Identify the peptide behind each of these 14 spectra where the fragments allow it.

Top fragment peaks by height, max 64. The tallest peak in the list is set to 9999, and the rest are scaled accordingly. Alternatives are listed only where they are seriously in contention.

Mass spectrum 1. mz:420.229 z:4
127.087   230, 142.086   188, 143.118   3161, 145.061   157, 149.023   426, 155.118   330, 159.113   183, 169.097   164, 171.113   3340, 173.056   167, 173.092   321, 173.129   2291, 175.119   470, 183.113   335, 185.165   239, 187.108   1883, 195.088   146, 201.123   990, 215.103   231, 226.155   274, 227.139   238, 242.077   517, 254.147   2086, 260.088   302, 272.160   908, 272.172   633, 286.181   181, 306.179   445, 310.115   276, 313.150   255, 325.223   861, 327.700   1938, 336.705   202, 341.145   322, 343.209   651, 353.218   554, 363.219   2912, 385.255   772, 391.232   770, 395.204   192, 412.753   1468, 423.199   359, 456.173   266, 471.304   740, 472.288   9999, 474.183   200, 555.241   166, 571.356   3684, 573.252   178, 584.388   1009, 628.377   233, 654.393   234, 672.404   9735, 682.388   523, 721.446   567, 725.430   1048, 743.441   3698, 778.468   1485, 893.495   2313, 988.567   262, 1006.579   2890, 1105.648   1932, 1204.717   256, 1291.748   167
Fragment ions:
175.119,y1 +R
343.209,y3 +PA
471.304,y4 +K
584.388,y5 +I
721.446,y6 +H
778.468,y7 +G
893.495,y8 +D
1006.579,y9 +I
1105.648,y10 +V
1204.717,y11 +V
1291.748,y12 +S
215.103,b2 +DV
474.183,b5 +N[Deamidated]GS
573.252,b6 +V
988.567,y9-H2O
456.173,b5-H2O
555.241,b6-H2O
187.108,a2
242.077,int N[Deamidated]GS-H2O
260.088,int N[Deamidated]GS
310.115,int DGH
423.199,int IDGH
Shortlist:
1. DVN[Deamidated]GSVVIDGHIKPAR 0.90
Chemical formula: C72H120N22O24
Organism: Candidatus Nitrosocaldus
Neutral mass: 1676.887 Da

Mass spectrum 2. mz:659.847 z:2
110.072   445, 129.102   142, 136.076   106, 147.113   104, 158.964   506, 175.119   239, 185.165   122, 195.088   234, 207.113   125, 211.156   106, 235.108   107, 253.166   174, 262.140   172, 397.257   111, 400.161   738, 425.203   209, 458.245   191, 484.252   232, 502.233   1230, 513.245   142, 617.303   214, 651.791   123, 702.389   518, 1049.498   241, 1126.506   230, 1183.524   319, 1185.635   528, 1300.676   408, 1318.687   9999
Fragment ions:
175.119,y1 +R
702.389,y7
1049.498,y9 +EW[Dioxidation]
617.303,b4
253.166,b2-NH3
1318.687,parent
Shortlist:
1. LREW[Dioxidation]ANTLAGR 0.40
2. another sequence or form 0.60
Neutral mass: 1317.679 Da

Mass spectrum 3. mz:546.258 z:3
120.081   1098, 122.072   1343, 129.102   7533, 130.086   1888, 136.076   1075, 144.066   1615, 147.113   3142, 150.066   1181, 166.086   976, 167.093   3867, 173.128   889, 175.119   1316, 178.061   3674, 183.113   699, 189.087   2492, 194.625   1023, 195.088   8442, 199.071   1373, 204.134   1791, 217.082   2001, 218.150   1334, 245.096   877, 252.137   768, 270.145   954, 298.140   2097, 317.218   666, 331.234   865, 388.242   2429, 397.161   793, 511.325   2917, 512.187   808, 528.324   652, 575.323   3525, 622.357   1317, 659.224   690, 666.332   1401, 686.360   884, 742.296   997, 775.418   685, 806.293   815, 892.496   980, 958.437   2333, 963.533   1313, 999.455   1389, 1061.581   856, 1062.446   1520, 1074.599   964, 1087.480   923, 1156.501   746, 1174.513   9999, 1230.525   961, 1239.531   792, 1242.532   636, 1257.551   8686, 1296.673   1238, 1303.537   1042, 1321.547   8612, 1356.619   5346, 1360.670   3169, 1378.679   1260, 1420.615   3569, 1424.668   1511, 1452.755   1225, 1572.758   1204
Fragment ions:
147.113,y1 +K
218.150,y2 +A
331.234,y3 +L
575.323,y5 +PM[Oxidation]
195.088,b2 +GH
659.224,b5 +WDM[Dioxidation]
806.293,b6 +F
1062.446,b8 +KQ
129.102,y1-H2O
130.086,y1-NH3
511.325,y5-CH4SO
686.360,y6-NH3
1378.679,y11-CH4SO
1424.668,y11-H2O
1242.532,b10-CH4SO
167.093,a2
120.081,imm(F)
Shortlist:
1. GHWDM[Dioxidation]FKQPM[Oxidation]LAK 0.50
2. GHW[Dioxidation]DMFKQPM[Oxidation]LAK 0.40
3. another sequence or form 0.10
The fragments leave the site open.
Organism: Candidatus Nitrosocaldus
Neutral mass: 1635.752 Da

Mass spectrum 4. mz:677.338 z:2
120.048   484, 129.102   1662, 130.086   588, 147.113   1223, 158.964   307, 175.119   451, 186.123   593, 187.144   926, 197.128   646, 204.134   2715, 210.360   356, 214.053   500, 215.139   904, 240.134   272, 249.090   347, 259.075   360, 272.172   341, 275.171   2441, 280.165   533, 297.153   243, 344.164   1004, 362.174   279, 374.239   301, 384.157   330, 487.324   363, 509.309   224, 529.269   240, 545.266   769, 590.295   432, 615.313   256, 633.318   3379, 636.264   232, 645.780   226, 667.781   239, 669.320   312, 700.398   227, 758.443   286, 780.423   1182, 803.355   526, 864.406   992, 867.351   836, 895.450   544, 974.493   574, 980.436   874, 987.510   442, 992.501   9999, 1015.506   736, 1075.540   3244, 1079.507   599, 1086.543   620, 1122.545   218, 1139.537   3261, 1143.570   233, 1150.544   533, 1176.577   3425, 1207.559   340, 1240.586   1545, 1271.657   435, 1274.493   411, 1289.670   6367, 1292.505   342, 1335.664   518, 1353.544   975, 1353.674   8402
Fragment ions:
147.113,y1 +K
204.134,y2 +G
275.171,y3 +A
374.239,y4 +V
487.324,y5 +I
758.443,y8 +GVD
895.450,y9 +D[Cation:Na]
992.501,y10 +P
1139.537,y11 +M[Oxidation]
1240.586,y12 +T
215.139,b2 +LT
362.174,b3 +M[Oxidation]
867.351,b8
980.436,b9 +I
1079.507,b10 +V
1150.544,b11 +A
1207.559,b12 +G
129.102,y1-H2O
130.086,y1-NH3
186.123,y2-H2O
974.493,y10-H2O
1075.540,y11-CH4SO
197.128,b2-H2O
344.164,b3-H2O
803.355,b8-CH4SO
1015.506,b10-CH4SO
1086.543,b11-CH4SO
1143.570,b12-CH4SO
187.144,a2
1122.545,a11
1353.674,parent
249.090,int TM[Oxidation]
Shortlist:
1. LTM[Oxidation]PDGVDIVAGK with a sodium ion in place of a proton (+21.982 Da) (unlocalised) 0.90
Organism: Candidatus Nitrosocaldus
Neutral mass: 1352.661 Da

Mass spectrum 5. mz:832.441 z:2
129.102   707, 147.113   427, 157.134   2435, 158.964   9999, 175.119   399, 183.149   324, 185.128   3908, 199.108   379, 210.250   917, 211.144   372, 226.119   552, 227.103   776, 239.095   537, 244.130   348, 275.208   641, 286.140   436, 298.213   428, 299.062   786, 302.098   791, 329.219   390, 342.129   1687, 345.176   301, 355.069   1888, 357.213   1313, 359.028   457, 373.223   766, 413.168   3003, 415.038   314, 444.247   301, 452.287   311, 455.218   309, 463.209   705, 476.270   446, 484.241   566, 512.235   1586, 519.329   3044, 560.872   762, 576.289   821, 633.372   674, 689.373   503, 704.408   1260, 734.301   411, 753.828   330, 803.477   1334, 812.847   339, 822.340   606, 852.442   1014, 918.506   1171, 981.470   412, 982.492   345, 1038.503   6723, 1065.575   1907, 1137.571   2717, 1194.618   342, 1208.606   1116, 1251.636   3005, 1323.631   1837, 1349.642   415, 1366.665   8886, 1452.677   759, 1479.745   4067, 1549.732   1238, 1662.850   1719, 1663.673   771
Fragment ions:
147.113,y1 +K
275.208,y2 +K
519.329,y4 +PF
633.372,y5 +N
704.408,y6 +A
803.477,y7 +V
918.506,y8 +D
1065.575,y9 +F
1194.618,y10 +E
1251.636,y11 +G
1366.665,y12 +N[Deamidated]
1479.745,y13 +I
185.128,b2 +AL
298.213,b3 +I
129.102,y1-H2O
1349.642,y12-NH3
157.134,a2
286.140,int IN[Deamidated]G
302.098,int N[Deamidated]GE
373.223,int PFK
Shortlist:
1. ALIN[Deamidated]GEFDVANPFKK 0.90
Chemical formula: C77H118N18O23
Organism: Candidatus Nitrosocaldus
Neutral mass: 1662.867 Da

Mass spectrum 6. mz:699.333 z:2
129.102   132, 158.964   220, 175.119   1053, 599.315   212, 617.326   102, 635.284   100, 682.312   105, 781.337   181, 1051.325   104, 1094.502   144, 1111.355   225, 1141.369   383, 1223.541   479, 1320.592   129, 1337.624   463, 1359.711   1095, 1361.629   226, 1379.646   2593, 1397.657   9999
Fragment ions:
175.119,y1 +R
617.326,y5
635.284,y10++
781.337,b6
1094.502,b9 +EAI
1223.541,b10 +E
599.315,y5-H2O
1397.657,parent
Shortlist:
1. KKEEVEEAIER with a calcium ion in place of two protons (+37.947 Da) (unlocalised) 0.40
2. another sequence or form 0.60
Neutral mass: 1396.651 Da

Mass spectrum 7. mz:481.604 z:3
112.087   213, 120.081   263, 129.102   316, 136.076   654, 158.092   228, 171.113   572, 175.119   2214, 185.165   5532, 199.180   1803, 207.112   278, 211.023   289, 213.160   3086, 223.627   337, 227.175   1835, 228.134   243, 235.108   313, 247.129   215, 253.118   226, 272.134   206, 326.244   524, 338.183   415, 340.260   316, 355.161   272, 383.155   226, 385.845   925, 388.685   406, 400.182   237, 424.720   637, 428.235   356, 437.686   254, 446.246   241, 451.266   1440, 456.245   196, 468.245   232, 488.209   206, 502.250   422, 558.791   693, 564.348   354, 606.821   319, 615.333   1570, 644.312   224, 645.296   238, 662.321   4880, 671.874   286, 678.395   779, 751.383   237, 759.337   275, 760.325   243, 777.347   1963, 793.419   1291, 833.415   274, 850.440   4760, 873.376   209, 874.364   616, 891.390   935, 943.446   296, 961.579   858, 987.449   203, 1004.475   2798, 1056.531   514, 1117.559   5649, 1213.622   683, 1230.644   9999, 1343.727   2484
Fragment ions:
175.119,y1 +R
446.246,y3 +RD
223.627,y3++
662.321,y5 +TD
777.347,y6 +N[Deamidated]
891.390,y7 +N
1004.475,y8 +I
1117.559,y9 +L
1230.644,y10 +L
1343.727,y11 +L
213.160,b2 +VL
326.244,b3 +L
158.092,y1-NH3
272.134,y2-H2O
428.235,y3-H2O
644.312,y5-H2O
645.296,y5-NH3
759.337,y6-H2O
760.325,y6-NH3
873.376,y7-H2O
874.364,y7-NH3
437.686,y7-NH3++
987.449,y8-NH3
1213.622,y10-NH3
606.821,y10-H2O++
185.165,a2
199.180,int LL-CO
227.175,int LL
228.134,int IN
340.260,int LLL
456.245,int LINN[Deamidated]
488.209,int N[Deamidated]TDR
112.087,imm(R-NH3)
Shortlist:
1. VLLLINN[Deamidated]TDRDR 0.95
Chemical formula: C61H107N19O21
Organism: Candidatus Nitrosocaldus
Neutral mass: 1441.790 Da

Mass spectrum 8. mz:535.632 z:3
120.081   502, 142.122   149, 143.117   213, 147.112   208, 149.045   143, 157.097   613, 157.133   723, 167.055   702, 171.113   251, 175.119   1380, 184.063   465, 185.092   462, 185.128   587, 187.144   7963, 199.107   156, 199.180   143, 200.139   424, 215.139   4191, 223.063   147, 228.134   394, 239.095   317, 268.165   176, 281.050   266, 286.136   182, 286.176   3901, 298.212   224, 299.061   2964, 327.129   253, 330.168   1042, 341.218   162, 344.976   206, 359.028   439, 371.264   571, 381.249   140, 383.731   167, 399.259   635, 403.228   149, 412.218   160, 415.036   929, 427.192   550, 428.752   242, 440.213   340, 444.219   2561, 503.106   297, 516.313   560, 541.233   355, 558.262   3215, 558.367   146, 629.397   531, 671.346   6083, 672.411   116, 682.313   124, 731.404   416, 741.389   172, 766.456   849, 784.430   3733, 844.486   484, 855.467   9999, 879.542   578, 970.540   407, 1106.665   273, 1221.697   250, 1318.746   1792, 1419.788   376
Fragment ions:
175.119,y1 +R
403.228,y3 +ID
516.313,y4 +I
629.397,y5 +I
766.456,y6 +H
383.731,y6++
879.542,y7 +I
1106.665,y9 +NI
1221.697,y10 +D
1318.746,y11 +P
1419.788,y12 +T
185.092,b2 +SP
286.136,b3 +T
157.097,a2
Shortlist:
1. SPTPDNIIHIIIDR selected as M+1 0.90
Chemical formula: C71H118N20O22
Organism: Candidatus Nitrosocaldus
Neutral mass: 1603.874 Da (M+1 peak)

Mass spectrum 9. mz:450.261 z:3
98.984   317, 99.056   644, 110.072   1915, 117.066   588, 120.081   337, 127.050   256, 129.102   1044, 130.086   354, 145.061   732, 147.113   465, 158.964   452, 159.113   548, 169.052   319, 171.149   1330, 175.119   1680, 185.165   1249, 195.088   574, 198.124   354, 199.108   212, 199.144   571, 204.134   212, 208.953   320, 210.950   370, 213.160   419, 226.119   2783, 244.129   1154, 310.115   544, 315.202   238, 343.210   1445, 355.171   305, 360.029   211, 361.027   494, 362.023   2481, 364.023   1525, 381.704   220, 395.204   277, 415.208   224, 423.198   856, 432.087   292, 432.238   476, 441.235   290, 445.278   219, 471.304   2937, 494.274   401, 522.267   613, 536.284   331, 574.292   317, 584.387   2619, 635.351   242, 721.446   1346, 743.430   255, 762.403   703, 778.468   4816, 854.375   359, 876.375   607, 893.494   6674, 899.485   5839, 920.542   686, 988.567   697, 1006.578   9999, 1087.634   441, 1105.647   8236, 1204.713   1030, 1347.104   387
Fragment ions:
175.119,y1 +R
343.210,y3 +PA
471.304,y4 +K
584.387,y5 +I
721.446,y6 +H
778.468,y7 +G
893.494,y8 +D
1105.647,y10 +VI
1204.713,y11 +V
145.061,b2 +GS
244.129,b3 +V
1087.634,y10-H2O
127.050,b2-H2O
226.119,b3-H2O
117.066,a2
171.149,int VV-CO
185.165,int VI-CO
195.088,int GH
199.144,int VV
213.160,int VI
310.115,int DGH
423.198,int IDGH
110.072,imm(H)
Shortlist:
1. GSVVIDGHIKPAR 0.99
Chemical formula: C59H101N19O17
Organism: Candidatus Nitrosocaldus
Neutral mass: 1347.761 Da

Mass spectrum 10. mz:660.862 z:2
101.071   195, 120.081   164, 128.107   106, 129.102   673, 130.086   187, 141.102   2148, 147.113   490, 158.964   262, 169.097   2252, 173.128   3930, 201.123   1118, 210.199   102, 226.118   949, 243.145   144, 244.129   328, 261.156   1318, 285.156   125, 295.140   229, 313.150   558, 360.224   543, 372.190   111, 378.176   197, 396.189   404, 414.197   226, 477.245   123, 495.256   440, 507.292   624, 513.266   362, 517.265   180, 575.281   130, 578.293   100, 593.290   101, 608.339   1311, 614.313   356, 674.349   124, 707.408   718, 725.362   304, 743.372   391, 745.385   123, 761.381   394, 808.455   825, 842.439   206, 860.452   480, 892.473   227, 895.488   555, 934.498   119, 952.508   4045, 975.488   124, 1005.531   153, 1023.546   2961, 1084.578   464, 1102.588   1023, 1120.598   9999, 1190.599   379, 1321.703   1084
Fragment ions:
147.113,y1 +K
261.156,y2 +N
360.224,y3 +V
507.292,y4 +F
608.339,y5 +T
707.408,y6 +V
808.455,y7 +T
895.488,y8 +S
952.508,y9 +G
1023.546,y10 +A
1120.598,y11 +P
201.123,b2 +TV
513.266,b6
614.313,b7 +T
129.102,y1-H2O
130.086,y1-NH3
243.145,y2-H2O
244.129,y2-NH3
934.498,y9-H2O
1005.531,y10-H2O
1102.588,y11-H2O
495.256,b6-H2O
173.128,a2
141.102,int PA-CO
169.097,int PA
226.118,int PAG
313.150,int PAGS
414.197,int PAGST
120.081,imm(F)
Shortlist:
1. TVPAGSTVTFVNK 0.99
Chemical formula: C59H97N15O19
Organism: Candidatus Nitrosocaldus
Neutral mass: 1319.709 Da

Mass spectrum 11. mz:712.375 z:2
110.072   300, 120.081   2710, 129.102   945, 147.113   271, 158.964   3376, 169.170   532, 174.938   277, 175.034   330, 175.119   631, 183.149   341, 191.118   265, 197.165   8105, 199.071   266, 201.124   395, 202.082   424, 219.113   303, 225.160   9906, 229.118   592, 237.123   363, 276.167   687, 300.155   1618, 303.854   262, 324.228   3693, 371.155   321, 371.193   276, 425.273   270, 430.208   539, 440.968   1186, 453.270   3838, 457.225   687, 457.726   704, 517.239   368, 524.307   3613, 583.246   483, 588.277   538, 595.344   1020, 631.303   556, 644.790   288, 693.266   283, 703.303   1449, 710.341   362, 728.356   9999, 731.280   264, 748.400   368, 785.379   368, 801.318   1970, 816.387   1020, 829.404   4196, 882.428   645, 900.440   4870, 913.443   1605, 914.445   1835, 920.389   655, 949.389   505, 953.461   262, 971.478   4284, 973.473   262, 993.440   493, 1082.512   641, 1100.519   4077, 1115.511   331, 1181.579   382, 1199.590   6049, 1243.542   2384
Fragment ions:
175.119,y1 +R
276.167,y2 +T
631.303,y5 +PEE
728.356,y6 +P
829.404,y7 +T
900.440,y8 +A
971.478,y9 +A
1100.519,y10 +E
1199.590,y11 +V
225.160,b2 +[Delta:H(2)C(2)]-VV
324.228,b3 +V
453.270,b4 +E
524.307,b5 +A
595.344,b6 +A
710.341,y6-H2O
882.428,y8-H2O
953.461,y9-H2O
1082.512,y10-H2O
1181.579,y11-H2O
197.165,a2
425.273,a4
201.124,int VE-CO
229.118,int VE
300.155,int VEA
371.193,int VEAA
Shortlist:
1. [Delta:H(2)C(2)]-VVVEAATPPEETR 0.90
Organism: Candidatus Nitrosocaldus
Neutral mass: 1422.735 Da

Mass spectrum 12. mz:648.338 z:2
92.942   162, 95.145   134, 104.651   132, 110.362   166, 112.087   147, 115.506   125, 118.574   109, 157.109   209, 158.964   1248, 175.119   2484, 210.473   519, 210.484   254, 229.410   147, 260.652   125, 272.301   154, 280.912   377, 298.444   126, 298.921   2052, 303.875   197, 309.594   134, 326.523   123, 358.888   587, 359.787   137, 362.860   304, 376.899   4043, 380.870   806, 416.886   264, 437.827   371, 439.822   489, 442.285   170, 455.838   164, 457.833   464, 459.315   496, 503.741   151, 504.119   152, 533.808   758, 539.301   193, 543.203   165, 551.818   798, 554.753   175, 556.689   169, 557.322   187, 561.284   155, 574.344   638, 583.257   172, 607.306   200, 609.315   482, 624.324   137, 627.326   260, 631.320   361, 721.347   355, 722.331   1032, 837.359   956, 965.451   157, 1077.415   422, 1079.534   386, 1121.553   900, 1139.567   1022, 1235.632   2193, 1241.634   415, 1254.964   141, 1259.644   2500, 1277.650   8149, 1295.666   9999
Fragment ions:
175.119,y1 +R
459.315,y3 +KR
574.344,y4 +D
607.306,b6
722.331,b7 +D
837.359,b8 +D
965.451,b9 +K
1121.553,b10 +R
561.284,b10++
157.109,y1-H2O
442.285,y3-NH3
1295.666,parent
112.087,imm(R-NH3)
Shortlist:
1. LAASIEDDKRR with a sodium ion in place of a proton (+21.982 Da); the site is not settled 0.40
2. another sequence or form 0.60
Neutral mass: 1294.661 Da

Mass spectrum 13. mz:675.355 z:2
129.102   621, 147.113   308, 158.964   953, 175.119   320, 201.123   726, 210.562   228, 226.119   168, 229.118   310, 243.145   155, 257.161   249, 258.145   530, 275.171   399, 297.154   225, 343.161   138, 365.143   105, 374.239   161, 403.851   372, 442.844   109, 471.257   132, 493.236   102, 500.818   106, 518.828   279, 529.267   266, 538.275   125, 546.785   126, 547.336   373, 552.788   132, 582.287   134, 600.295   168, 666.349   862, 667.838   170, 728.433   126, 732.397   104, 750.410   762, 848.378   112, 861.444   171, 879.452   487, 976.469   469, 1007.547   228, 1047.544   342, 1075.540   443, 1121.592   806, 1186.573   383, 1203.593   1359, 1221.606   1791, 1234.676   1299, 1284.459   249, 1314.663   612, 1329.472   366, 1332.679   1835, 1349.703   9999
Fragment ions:
147.113,y1 +K
275.171,y2 +Q
374.239,y3 +V
750.410,y6 +PE[Cation:Na]K
879.452,y7 +E
1007.547,y8 +K
1121.592,y9 +N
1234.676,y10 +L
229.118,b2 +DL
343.161,b3 +N
471.257,b4 +K
600.295,b5 +E
848.378,b7 +PE[Cation:Na]
976.469,b8 +K
1075.540,b9 +V
538.275,b9++
1203.593,b10 +Q
129.102,y1-H2O
257.161,y2-H2O
258.145,y2-NH3
732.397,y6-H2O
861.444,y7-H2O
552.788,y9-NH3++
582.287,b5-H2O
529.267,b9-H2O++
1186.573,b10-NH3
201.123,a2
1047.544,a9
666.349,parent-H2O++
1349.703,parent
Shortlist:
1. DLNKEPEKVQK, carrying a sodium ion in place of a proton (+21.982 Da) at an undetermined site 0.90
Organism: Candidatus Nitrosocaldus
Neutral mass: 1348.695 Da

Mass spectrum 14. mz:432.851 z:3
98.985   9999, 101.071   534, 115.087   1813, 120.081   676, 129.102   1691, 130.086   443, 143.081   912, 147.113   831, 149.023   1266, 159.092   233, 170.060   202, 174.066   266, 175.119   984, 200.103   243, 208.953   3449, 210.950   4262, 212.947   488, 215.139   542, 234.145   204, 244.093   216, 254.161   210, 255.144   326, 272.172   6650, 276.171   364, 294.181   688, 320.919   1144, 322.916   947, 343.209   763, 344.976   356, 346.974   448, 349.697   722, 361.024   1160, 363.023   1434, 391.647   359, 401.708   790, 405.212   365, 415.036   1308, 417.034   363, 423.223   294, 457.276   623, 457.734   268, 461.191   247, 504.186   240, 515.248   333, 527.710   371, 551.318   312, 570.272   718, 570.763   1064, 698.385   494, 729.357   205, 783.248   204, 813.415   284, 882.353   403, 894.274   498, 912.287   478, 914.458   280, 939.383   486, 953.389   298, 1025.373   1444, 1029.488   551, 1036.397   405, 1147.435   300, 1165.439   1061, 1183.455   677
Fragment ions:
175.119,y1 +R
272.172,y2 +P
939.383,y8
527.710,y9++ +D
1183.455,y10 +E
1025.373,b9
254.161,y2-H2O
255.144,y2-NH3
461.191,y8-H2O++
1036.397,y9-H2O
1165.439,y10-H2O
215.139,a2
Shortlist:
1. IEDSALNEDPR and a calcium ion in place of two protons (+37.947 Da), position not fixed by the fragments 0.90
Organism: Candidatus Nitrosocaldus
Neutral mass: 1295.531 Da

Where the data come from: Sample origin: Candidatus Nitrosocaldus cavascurensis. Protease used: trypsin. Measurements were performed with Q Exactive HF as the instrument. Charge deconvolution was applied to those fragments whose charge was readable.